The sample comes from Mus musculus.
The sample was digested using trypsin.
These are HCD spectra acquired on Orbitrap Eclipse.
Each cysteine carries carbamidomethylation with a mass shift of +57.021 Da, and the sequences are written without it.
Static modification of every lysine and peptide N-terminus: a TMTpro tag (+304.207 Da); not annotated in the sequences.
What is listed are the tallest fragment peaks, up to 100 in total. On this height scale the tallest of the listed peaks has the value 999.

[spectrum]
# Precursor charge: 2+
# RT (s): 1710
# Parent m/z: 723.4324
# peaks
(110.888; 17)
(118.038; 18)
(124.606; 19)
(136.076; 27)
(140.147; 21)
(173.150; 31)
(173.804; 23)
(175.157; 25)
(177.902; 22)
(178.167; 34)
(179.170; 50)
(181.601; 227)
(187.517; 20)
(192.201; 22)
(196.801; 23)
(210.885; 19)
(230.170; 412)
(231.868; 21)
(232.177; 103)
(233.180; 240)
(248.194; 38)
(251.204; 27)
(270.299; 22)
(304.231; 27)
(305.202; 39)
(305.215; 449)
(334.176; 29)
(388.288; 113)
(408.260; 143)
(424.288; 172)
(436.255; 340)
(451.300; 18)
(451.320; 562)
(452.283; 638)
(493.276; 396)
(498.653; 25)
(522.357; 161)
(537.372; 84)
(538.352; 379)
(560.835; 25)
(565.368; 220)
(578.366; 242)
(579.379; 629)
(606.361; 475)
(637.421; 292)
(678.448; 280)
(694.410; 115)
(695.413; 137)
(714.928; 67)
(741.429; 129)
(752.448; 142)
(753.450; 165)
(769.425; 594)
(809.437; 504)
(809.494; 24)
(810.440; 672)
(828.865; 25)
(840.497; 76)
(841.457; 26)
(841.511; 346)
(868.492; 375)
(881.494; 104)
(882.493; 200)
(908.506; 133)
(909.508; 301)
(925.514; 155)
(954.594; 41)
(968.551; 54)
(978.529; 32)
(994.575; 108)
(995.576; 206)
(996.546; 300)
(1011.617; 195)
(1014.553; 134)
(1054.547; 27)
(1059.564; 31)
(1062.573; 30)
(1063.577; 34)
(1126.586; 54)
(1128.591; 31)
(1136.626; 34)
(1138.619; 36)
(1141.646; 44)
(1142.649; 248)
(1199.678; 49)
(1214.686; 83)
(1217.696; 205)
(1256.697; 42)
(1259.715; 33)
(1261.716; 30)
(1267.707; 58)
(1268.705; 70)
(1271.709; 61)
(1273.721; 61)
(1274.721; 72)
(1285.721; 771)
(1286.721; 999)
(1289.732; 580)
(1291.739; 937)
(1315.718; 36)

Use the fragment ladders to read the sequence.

The 2+ precursor ion, m/z 723.4324, has neutral mass 1444.850 Da.

y series, reading in from the C-terminus, initial value water plus a proton (19.018):
y1 451.320: +432.302 = K(+304.21)
y2 538.352: +87.032 = S
y3 637.421: +99.069 = V
y4 752.448: +115.027 = D
y5 881.494: +129.046 = E
y6 994.575: +113.081 = L/I
Gap between the last y ion and the whole peptide (MH+): 451.28 = F with the terminal +304.21

Beginning at a proton (1.007), read the b ions from the N-terminus:
b1 452.283: +451.276 = F with the terminal +304.21
b2 565.368: +113.085 = L/I
b3 694.410: +129.042 = E
b4 809.437: +115.027 = D
b5 908.506: +99.069 = V
From the final b ion to the full peptide (MH+, water subtracted): 519.34 = a mass that would fit K(+304.21) + S

Matched peptide: FIEDVSK. Calculated mass: 1444.842 Da. Note that the steps do not separate L from I.

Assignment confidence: 0.99
Ion assignments:
y1	451.320
y2	538.352
y3	637.421
y4	752.448
y5	881.494
y6	994.575
b1	452.283
b2	565.368
b3	694.410
b4	809.437
b5	908.506
a1	424.288
a2	537.372
tag ion	305.215